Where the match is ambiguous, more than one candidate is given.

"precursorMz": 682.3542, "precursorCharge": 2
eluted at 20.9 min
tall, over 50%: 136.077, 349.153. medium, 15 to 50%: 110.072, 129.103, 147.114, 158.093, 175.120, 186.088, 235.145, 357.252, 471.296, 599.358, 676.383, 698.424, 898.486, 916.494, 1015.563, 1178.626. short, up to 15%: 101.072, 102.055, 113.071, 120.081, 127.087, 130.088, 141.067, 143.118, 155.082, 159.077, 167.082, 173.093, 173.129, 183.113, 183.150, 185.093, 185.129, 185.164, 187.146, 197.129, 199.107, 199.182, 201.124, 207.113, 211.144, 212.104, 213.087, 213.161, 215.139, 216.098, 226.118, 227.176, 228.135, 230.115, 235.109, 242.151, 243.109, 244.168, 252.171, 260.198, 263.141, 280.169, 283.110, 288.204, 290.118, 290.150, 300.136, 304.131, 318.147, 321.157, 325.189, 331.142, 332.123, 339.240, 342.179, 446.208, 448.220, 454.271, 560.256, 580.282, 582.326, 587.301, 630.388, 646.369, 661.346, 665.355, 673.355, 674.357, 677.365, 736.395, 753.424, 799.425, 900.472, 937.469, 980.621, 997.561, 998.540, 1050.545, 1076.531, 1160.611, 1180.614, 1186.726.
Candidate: NAYVW[+31.9898]VQNPLK 90%
Calculated mass: 1362.6932 Da
Precursor mass error: +0.5 ppm
Intensity explained: 66%
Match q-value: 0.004
Neutral mass: 1362.694 Da
Labelled peaks:
immonium Q	101.07
y(1)-H2O	129.10
y(1)-NH3	130.09
immonium Y	136.08
y(1)	147.11
a(2)	158.09
internal-PL-CO	183.15
b(2)	186.09
internal-AY-CO	207.11
internal-PL	211.14
internal-NP	212.10
internal-VQ	228.14
internal-AY	235.11
internal-YV-CO	235.15
internal-QN	243.11
y(2)	260.20
internal-YV	263.14
internal-VW[+31.9898]-CO	290.15
internal-VW[+31.9898]	318.15
a(3)	321.16
internal-NPL	325.19
b(3)-H2O	331.14
b(3)-NH3	332.12
y(3)-H2O	339.24
internal-VQN	342.18
b(3)	349.15
y(3)	357.25
internal-W[+31.9898]VQ	446.21
b(4)	448.22
y(4)-NH3	454.27
y(4)	471.30
internal-YVW[+31.9898]V	580.28
y(5)-NH3	582.33
y(5)	599.36
p-H2O++	673.36
y(6)	698.42
y(7)	916.49
y(8)-NH3	998.54
y(8)	1015.56
y(9)	1178.63

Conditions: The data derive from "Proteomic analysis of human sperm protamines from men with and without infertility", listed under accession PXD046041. Organism(s): Homo sapiens. Enzymatic digestion was performed using trypsin. Measured on Orbitrap Fusion Lumos.